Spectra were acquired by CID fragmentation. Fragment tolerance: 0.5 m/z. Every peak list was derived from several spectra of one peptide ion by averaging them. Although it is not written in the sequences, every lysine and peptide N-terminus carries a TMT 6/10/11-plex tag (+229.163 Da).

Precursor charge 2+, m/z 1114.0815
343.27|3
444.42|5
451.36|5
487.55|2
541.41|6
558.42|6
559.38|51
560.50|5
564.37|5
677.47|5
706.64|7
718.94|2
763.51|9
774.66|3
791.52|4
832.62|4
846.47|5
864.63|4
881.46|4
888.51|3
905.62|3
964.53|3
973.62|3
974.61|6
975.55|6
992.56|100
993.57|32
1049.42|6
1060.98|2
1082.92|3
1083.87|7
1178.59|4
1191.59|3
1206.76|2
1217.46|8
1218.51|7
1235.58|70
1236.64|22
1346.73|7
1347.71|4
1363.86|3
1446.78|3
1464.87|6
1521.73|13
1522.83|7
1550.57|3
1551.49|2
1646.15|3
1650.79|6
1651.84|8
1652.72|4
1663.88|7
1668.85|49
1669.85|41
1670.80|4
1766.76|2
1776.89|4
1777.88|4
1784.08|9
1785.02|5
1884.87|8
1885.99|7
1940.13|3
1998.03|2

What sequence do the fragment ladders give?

Precursor m/z = 1114.0815, charge = 2+, neutral mass = 2226.148 Da.

Here is the y series, read from the C-terminus and starting from water plus a proton (19.018):
y 451.36: +432.34 = a stretch of undetermined residues
y 564.37: +113.01 = L/I
y 677.47: +113.10 = L/I
y 791.52: +114.05 = N
y 905.62: +114.10 = N
y 1178.59: +272.97 = a gap (could be S + W, in either order)
y 1235.58: +56.99 = G
y 1363.86: +128.28 = Q
y 1464.87: +101.01 = T
y 1521.73: +56.86 = G
y 1668.85: +147.12 = F
y 1784.08: +115.23 = D
y 1884.87: +100.79 = T
Taking the last y ion from MH+ leaves 342.29 = L/I with the terminal +229.16

Series: b; read from: N-terminus; start: a proton (1.007):
b1 343.27: +342.26 = L/I with the terminal +229.16
b2 444.42: +101.15 = T
b3 559.38: +114.96 = D
b5 763.51: +204.13 = a gap (could be C + T, or F + G, or G + M(+15.99), in either order)
b6 864.63: +101.12 = T
b8 1049.42: +184.79 = a gap (could be A + N, or G + Q, in either order)
b 1550.57: +501.15 = a stretch of undetermined residues
b 1663.88: +113.31 = L/I
b 1776.89: +113.01 = L/I
b 1940.13: +163.24 = Y
Between the last b ion and the whole peptide (MH+ - H2O): 269.02 = a gap (could be L/I + R, in either order)

Result: LTDFGTQG{272.97}NNLLY{269.02}, incomplete where a mass is shown. Any L could be I.

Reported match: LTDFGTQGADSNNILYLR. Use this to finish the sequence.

The gap of 272.97 is ADS, calculated 273.096.
The gap of 269.02 is LR, calculated 269.185.
The peptide's calculated mass is 2226.148 Da.

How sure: 99%
Peak identities: 343.27 -> b1+ | 444.42 -> b2+ | 451.36 -> y3+ | 541.41 -> b3-H2O+ | 559.38 -> b3+ | 560.50 -> b3+ isotope | 564.37 -> y4+ | 677.47 -> y5+ | 763.51 -> b5+ | 791.52 -> y6+ | 846.47 -> b6-H2O+ | 864.63 -> b6+ | 888.51 -> y7-NH3+ | 905.62 -> y7+ | 964.53 -> a7+ | 992.56 -> y8+ or b7+ | 1049.42 -> b8+ | 1178.59 -> y10+ | 1217.46 -> b10-H2O+ or y11-H2O+ | 1235.58 -> y11+ | 1236.64 -> y11+ isotope | 1346.73 -> y12-NH3+ | 1347.71 -> y12-NH3+ isotope | 1363.86 -> y12+ | 1446.78 -> y13-H2O+ | 1464.87 -> y13+ | 1521.73 -> y14+ | 1550.57 -> b13+ | 1551.49 -> b13+ isotope | 1650.79 -> y15-H2O+ | 1651.84 -> y15-NH3+ | 1652.72 -> y15-NH3+ isotope | 1663.88 -> b14+ | 1668.85 -> y15+ | 1669.85 -> y15+ isotope | 1766.76 -> y16-NH3+ | 1776.89 -> b15+ | 1777.88 -> b15+ isotope | 1784.08 -> y16+ | 1785.02 -> y16+ isotope | 1884.87 -> y17+ | 1885.99 -> y17+ isotope | 1940.13 -> b16+